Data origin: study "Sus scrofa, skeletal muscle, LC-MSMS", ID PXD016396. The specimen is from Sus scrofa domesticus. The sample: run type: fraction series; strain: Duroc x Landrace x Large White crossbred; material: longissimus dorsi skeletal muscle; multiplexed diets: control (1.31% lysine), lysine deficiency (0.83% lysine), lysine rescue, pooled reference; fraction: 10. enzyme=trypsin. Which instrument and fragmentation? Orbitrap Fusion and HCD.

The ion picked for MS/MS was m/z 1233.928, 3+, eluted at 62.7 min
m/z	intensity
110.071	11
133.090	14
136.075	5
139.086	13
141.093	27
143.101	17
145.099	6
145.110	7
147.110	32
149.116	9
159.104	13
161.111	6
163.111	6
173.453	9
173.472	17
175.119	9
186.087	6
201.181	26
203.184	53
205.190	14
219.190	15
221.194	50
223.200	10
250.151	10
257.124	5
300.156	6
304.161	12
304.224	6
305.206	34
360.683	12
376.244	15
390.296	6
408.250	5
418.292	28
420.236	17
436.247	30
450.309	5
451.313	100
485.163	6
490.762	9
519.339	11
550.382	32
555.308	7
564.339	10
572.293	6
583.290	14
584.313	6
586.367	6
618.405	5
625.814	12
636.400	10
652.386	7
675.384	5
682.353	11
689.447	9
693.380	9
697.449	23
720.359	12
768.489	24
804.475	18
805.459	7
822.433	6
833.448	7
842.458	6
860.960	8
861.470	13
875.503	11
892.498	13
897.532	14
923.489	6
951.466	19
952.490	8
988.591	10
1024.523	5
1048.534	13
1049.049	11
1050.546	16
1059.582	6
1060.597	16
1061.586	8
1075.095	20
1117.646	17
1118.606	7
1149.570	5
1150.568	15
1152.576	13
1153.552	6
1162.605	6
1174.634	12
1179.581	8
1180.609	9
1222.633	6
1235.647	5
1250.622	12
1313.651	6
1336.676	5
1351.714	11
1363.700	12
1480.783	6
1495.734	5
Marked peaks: 136.075 -> imm Y, 257.124 -> internal-AGQ, 300.156 -> internal-VEA, 451.313 -> y(1), 550.382 -> y(2), 564.339 -> b(2), 625.814 -> b(8)++, 675.384 -> b(3)-H2O, 682.353 -> b(9)++, 693.380 -> b(3), 697.449 -> y(3), 768.489 -> y(4), 822.433 -> b(4), 897.532 -> y(5), 951.466 -> b(5), 1050.546 -> b(6), 1060.597 -> y(6), 1174.634 -> y(7), 1179.581 -> b(7), 1250.622 -> b(8), 1363.700 -> b(9)
Candidate peptides:
  MK[+304.2054]EEEVEALMAGQEDSNGC[+57.0215]INYEAFVK[+304.2054] (99%)
Matched intensity: 27%
Bonds covered: 15 of 26
Measured neutral mass: 3698.762 Da